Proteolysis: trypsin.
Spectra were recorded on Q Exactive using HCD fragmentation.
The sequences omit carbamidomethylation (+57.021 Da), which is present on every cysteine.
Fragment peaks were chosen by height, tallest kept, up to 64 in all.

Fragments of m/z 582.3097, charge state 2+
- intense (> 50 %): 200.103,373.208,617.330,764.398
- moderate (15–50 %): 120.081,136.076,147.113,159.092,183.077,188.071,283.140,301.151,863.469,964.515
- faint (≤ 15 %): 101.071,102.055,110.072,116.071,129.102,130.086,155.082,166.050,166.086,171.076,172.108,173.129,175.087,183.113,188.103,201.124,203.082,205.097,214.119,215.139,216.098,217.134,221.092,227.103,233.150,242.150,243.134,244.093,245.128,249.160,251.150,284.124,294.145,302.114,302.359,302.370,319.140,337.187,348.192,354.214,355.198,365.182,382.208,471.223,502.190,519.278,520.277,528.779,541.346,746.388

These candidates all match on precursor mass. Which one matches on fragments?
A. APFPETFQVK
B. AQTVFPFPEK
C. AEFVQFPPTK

Which one? B, AQTVFPFPEK. Matched b and y ions per candidate: 1 for A, 9 for B and 1 for C.

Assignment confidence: 99%
Peak identities: y1 = 147.113 | y3 = 373.208 | y4 = 520.277 | y5 = 617.330 | y6 = 764.398 | y7 = 863.469 | y8 = 964.515 | b2 = 200.103 | b3 = 301.151 | y1-H2O = 129.102 | y1-NH3 = 130.086 | y3-H2O = 355.198 | y6-H2O = 746.388 | b2-NH3 = 183.077 | b3-H2O = 283.140 | b3-NH3 = 284.124 | b4-H2O = 382.208 | a2 = 172.108 | TV-CO internal = 173.129 | TV-H2O internal = 183.113 | TV internal = 201.124 | FP-CO internal = 217.134 | PE internal = 227.103 | FP internal = 245.128 | TVF internal = 348.192 | PFPE internal = 471.223 | imm(Q) = 101.071 | imm(E) = 102.055 | imm(F) = 120.081